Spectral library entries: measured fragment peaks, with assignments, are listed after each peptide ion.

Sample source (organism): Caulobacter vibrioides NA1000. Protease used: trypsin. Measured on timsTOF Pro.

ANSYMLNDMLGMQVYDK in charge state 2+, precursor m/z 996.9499
<peaks>
255.106 , 69 b3-H2O;
257.116 , 70;
273.116 , 228 b3;
299.135 , 270;
317.172 , 149;
328.138 , 202;
331.157 , 94;
351.149 , 71;
365.144 , 101 internal NSY;
366.144 , 145;
380.116 , 101;
381.250 , 74;
382.146 , 83 internal SYM;
390.174 , 93;
391.160 , 169;
391.175 , 129;
398.173 , 480;
408.181 , 112 y3-NH3;
408.193 , 155;
418.173 , 229 b4-H2O;
419.171 , 116;
419.183 , 113;
425.208 , 263 y3;
426.203 , 160;
434.209 , 116;
437.179 , 81;
440.170 , 78;
446.204 , 100;
450.312 , 76;
469.213 , 84;
475.177 , 87;
476.209 , 158;
481.238 , 82;
488.224 , 80;
491.224 , 150;
511.251 , 77;
515.249 , 91;
524.271 , 393 y4;
530.213 , 101;
549.213 , 379 b5-H2O;
550.198 , 89 b5-NH3;
567.226 , 381 b5;
569.232 , 82;
573.346 , 76;
582.306 , 101;
614.305 , 97;
635.298 , 107 y5-NH3;
642.294 , 198;
644.288 , 93;
646.301 , 80;
652.334 , 642 y5;
663.289 , 130 b6-NH3;
680.312 , 498 b6;
707.271 , 138;
707.286 , 79;
755.277 , 78;
759.432 , 212;
761.348 , 98;
777.321 , 81 b7-NH3;
794.359 , 97 b7;
806.398 , 91;
827.454 , 70;
840.394 , 999 y7;
852.878 , 82;
873.788 , 76;
886.397 , 112;
888.345 , 70;
892.360 , 89 b8-NH3;
896.994 , 77;
906.383 , 113;
906.489 , 286;
910.366 , 166;
946.482 , 206;
947.527 , 83;
953.477 , 364 y8;
961.431 , 100 y16 2+;
966.434 , 79;
975.446 , 138;
975.498 , 81;
998.943 , 74;
999.005 , 159;
1006.362 , 79;
1013.425 , 76;
1024.385 , 83;
1052.448 , 113;
1078.479 , 99;
1084.529 , 108 y9;
1094.516 , 79;
1125.499 , 108;
1150.584 , 187;
1199.521 , 97;
1199.552 , 78 y10;
1313.567 , 282 y11;
1440.666 , 69;
1557.703 , 153 y13;
1720.760 , 208 y14;
1889.935 , 267;
1975.866 , 448;
1991.960 , 587;
1992.880 , 590 precursor
</peaks>
Probability: 99%

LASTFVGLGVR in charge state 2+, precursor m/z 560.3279
<peaks>
233.162 , 43;
243.130 , 51;
254.151 , 47 b3-H2O;
257.162 , 100 y2-NH3;
286.184 , 58;
301.191 , 69;
304.127 , 55;
305.164 , 47;
314.181 , 53 y3-NH3;
318.146 , 89 internal STF-H2O;
327.533 , 77;
330.146 , 81;
331.191 , 46;
331.208 , 79 y3;
332.120 , 100;
332.196 , 61;
336.155 , 106 internal STF;
336.168 , 141;
345.213 , 105;
345.224 , 136;
348.197 , 43;
355.195 , 115 b4-H2O;
356.161 , 52;
371.214 , 85;
374.196 , 51;
374.736 , 51;
375.153 , 52;
375.166 , 697;
381.253 , 55;
385.203 , 92;
389.185 , 43;
401.182 , 47;
407.234 , 45;
415.237 , 47;
415.721 , 57;
422.282 , 51;
423.142 , 67;
425.758 , 55;
428.714 , 63;
435.227 , 208 internal STFV;
439.231 , 56;
442.256 , 64;
444.288 , 121 y4;
448.251 , 56;
450.762 , 59;
457.234 , 45;
458.247 , 47;
460.255 , 116;
474.242 , 179;
475.257 , 73;
484.257 , 102;
494.712 , 73;
494.777 , 128 y10-H2O 2+;
501.315 , 999 y5;
503.243 , 88;
505.246 , 81;
506.267 , 72;
521.793 , 44;
524.799 , 45;
529.074 , 60;
542.818 , 51;
551.326 , 61 precursor-H2O 2+;
554.618 , 51;
555.827 , 51;
565.332 , 55;
567.321 , 45;
583.324 , 55;
588.299 , 47;
600.382 , 926 y6;
602.379 , 61;
606.330 , 43;
607.319 , 656;
608.309 , 47;
625.326 , 63;
626.364 , 48;
633.347 , 47;
634.384 , 49;
634.846 , 47;
644.829 , 53;
677.391 , 109;
702.394 , 84;
702.855 , 48;
716.419 , 66;
720.407 , 797;
747.429 , 47;
747.455 , 904 y7;
761.409 , 47;
761.465 , 54;
802.446 , 49;
807.383 , 64;
848.502 , 240 y8;
878.438 , 49;
899.510 , 245;
902.956 , 51;
913.551 , 53;
935.528 , 879 y9;
949.981 , 193;
988.557 , 72 y10-H2O;
1002.506 , 117;
1006.569 , 463 y10
</peaks>
Probability: 99%

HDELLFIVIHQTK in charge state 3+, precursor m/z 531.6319
<peaks>
213.087 , 23;
217.072 , 22;
227.175 , 24 internal LL;
233.168 , 43;
244.162 , 30;
246.077 , 25;
248.166 , 24;
251.148 , 54 internal IH;
253.093 , 149 b2;
254.091 , 37;
257.637 , 30;
266.124 , 110 internal HQ;
284.160 , 24;
305.194 , 21;
305.659 , 37;
313.118 , 21;
314.182 , 56;
321.155 , 28;
341.150 , 31;
350.215 , 67;
354.138 , 50 a3;
354.214 , 41 y6-H2O 2+;
356.679 , 37;
358.160 , 67 internal DEL;
358.210 , 155 y3-H2O;
359.159 , 33;
359.191 , 124 y3-NH3;
359.204 , 33;
363.220 , 90 y6 2+;
364.121 , 69 b3-H2O;
376.215 , 201 y3;
376.245 , 29;
379.210 , 63 internal IHQ;
382.135 , 187 b3;
384.139 , 26;
385.182 , 34;
398.209 , 23;
435.307 , 21;
436.315 , 32;
463.304 , 45 internal IVIH;
467.220 , 129;
471.246 , 31 internal DELL;
474.318 , 23;
477.207 , 33 b4-H2O;
478.254 , 25;
478.272 , 35;
478.282 , 36;
479.233 , 27;
480.257 , 65 internal IHQT;
480.289 , 24;
495.218 , 470 b4;
496.250 , 61 y4-NH3;
496.271 , 82;
501.227 , 28;
513.279 , 645 y4;
523.726 , 31;
535.306 , 34;
554.230 , 31;
562.311 , 27;
563.287 , 42;
579.309 , 272;
579.749 , 23;
580.337 , 25;
581.333 , 26;
583.278 , 21;
590.295 , 44 b5-H2O;
608.304 , 999 b5;
608.342 , 105;
618.245 , 25;
618.326 , 74;
626.356 , 283;
626.363 , 385 y5;
627.800 , 30;
642.283 , 30;
648.291 , 24;
653.283 , 43;
659.866 , 25;
674.401 , 22;
675.306 , 42;
710.351 , 97;
718.840 , 23;
725.426 , 597 y6;
727.376 , 142 a6;
728.427 , 32;
731.407 , 25;
738.360 , 24;
740.864 , 34;
755.373 , 843 b6;
820.489 , 30;
838.480 , 30;
838.516 , 387 y7;
839.475 , 31;
840.457 , 27 a7;
860.324 , 34;
868.456 , 210 b7;
967.526 , 145 b8;
985.581 , 195 y8;
985.608 , 26;
1367.608 , 73;
1592.890 , 225 precursor
</peaks>
Probability: 99%

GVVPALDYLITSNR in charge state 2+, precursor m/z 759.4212
<peaks>
256.166 , 21 b3;
282.180 , 48 internal PAL;
286.101 , 12;
288.116 , 10;
353.219 , 36 b4;
376.195 , 22 y3;
392.183 , 27 internal LDY;
397.209 , 47 internal PALD;
424.251 , 12 b5;
438.275 , 20;
447.185 , 12;
477.237 , 51;
477.249 , 46;
532.281 , 22;
537.347 , 17;
560.273 , 39 internal PALDY;
577.302 , 12;
590.326 , 112 y5;
645.357 , 18;
673.359 , 49 internal PALDYL;
687.398 , 14;
703.411 , 64 y6;
719.400 , 11;
776.382 , 24;
829.447 , 12;
866.476 , 77 y7;
887.499 , 24;
981.503 , 149 y8;
1030.525 , 14;
1076.592 , 16;
1094.587 , 72 y9;
1143.601 , 11;
1165.621 , 23 y10;
1262.675 , 999 y11;
1361.745 , 154 y12;
1516.891 , 52
</peaks>
Probability: 99%

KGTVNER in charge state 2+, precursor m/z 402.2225
<peaks>
212.142 , 33;
240.134 , 22;
244.092 , 44 internal NE;
251.151 , 27;
269.122 , 24;
287.136 , 18 y2-NH3;
288.122 , 34;
304.163 , 50 y2;
305.651 , 38;
316.228 , 33;
324.120 , 23;
325.121 , 29;
326.184 , 28;
328.158 , 15;
348.836 , 22;
354.177 , 24;
354.397 , 13;
358.188 , 22;
364.165 , 37;
366.147 , 19;
376.193 , 34;
383.160 , 22;
384.147 , 34;
384.693 , 27;
386.207 , 22;
386.235 , 24 b4;
386.662 , 35;
393.703 , 81 precursor-NH3 2+;
393.719 , 45;
395.166 , 19;
404.207 , 29;
412.187 , 34;
416.215 , 26;
418.203 , 46 y3;
428.189 , 31;
438.212 , 17;
440.210 , 45;
473.208 , 27;
483.223 , 12;
501.232 , 34;
517.264 , 44;
517.276 , 103 y4;
569.349 , 19;
576.243 , 25;
580.230 , 21;
585.295 , 31;
594.252 , 20;
596.296 , 19;
599.277 , 43;
600.301 , 21 y5-H2O;
601.202 , 30;
618.319 , 173 y5;
621.337 , 21;
623.277 , 19;
629.340 , 21;
631.306 , 75;
633.323 , 34;
641.307 , 24;
657.330 , 159 y6-H2O;
658.319 , 40 y6-NH3;
659.309 , 33;
667.311 , 32;
675.343 , 999 y6;
685.316 , 27;
706.340 , 22
</peaks>
Probability: 99%